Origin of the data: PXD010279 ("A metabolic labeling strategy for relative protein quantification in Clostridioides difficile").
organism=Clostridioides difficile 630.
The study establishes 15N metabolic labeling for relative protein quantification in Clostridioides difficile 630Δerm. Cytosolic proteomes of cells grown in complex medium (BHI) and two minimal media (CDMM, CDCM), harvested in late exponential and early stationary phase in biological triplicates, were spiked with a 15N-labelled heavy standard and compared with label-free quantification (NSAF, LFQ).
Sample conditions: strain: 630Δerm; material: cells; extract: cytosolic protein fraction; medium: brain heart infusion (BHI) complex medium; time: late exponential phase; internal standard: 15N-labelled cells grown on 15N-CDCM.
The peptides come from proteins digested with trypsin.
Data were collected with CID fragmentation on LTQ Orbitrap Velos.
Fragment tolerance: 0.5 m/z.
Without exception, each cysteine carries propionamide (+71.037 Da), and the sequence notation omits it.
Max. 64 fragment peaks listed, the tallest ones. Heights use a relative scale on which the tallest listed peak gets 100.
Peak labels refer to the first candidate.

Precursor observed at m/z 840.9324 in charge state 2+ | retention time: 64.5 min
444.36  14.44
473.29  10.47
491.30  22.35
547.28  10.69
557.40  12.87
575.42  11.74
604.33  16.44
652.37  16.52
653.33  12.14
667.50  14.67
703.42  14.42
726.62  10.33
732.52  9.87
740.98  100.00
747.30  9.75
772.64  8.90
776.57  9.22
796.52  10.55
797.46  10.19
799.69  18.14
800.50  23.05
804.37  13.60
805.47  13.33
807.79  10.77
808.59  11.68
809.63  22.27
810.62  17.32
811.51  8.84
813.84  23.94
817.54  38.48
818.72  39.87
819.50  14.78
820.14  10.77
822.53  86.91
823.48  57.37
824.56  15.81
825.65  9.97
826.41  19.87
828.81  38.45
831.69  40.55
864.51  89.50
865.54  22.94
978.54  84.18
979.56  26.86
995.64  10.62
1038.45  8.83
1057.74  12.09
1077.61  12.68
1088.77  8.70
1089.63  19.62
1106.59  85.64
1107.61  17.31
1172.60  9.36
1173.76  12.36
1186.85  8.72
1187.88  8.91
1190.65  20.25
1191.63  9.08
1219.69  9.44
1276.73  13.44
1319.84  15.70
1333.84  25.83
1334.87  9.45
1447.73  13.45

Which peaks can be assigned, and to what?
y4 (491.30), y5 +L (604.33), y7 +PY (864.51), y8 +N (978.54), y9 +Q (1106.59), y10 +I (1219.69), y11 +G (1276.73), y12 +G (1333.84), y12++ (667.50), y13++ +F (740.98), b6 (575.42), b7 +Q (703.42), b8 +N (817.54), b10 +PY (1077.61), b11 +L (1190.65), b12 +E (1319.84), b13 +Q (1447.73), y4-H2O (473.29), b5-H2O (444.36), b6-H2O (557.40), b8-NH3 (800.50), b11-H2O (1172.60), a6 (547.28), parent-H2O++ (831.69), y7 isotope (865.54), y8 isotope (979.56), y9 isotope (1107.61), b11 isotope (1191.63), y12 isotope (1334.87)

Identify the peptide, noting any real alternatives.
SLFGGIQNPYLEQSK
Posterior probability: 0.99

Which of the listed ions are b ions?
b6, b7, b8, b10, b11, b12 and b13.

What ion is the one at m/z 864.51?
The peak at m/z 864.51 comes from y7, that is, the last 7 residues (PYLEQSK), charge 1+.